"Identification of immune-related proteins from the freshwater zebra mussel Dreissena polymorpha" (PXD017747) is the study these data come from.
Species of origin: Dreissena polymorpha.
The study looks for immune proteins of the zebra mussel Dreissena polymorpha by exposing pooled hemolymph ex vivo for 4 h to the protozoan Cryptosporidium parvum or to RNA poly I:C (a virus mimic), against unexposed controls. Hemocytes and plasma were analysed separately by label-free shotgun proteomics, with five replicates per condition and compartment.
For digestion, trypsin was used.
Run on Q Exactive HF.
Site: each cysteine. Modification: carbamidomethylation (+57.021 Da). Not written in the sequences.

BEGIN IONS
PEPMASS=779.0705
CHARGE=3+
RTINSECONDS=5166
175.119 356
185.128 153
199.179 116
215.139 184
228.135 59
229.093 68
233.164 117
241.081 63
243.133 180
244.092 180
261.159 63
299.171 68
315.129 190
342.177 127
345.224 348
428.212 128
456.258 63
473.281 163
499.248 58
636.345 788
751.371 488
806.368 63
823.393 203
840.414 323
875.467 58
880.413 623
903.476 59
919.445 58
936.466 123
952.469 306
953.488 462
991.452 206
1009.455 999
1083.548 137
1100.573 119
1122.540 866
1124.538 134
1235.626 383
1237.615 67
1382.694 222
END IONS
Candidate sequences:
  AINEALNNLFILEEDYQGLR: near certain
Mods: none
Mass error: +1.8 ppm
Explained intensity: 85%
Peak assignments: 175.119: y1, 185.128: b2, 215.139: internal LE-CO, 228.135: internal IN, 229.093: internal NN, 233.164: internal LF-CO, 243.133: internal LE, 244.092: internal NE, 261.159: internal LF, 299.171: b3, 315.129: internal NEA, 342.177: internal LNN, 345.224: y3, 428.212: b4, 456.258: y4-NH3, 473.281: y4, 499.248: b5, 636.345: y5, 751.371: y6, 823.393: b8-NH3, 840.414: b8, 880.413: y7, 936.466: b9-NH3, 991.452: y8-H2O, 1009.455: y8, 1083.548: b10-NH3, 1100.573: b10, 1122.540: y9, 1235.626: y10, 1382.694: y11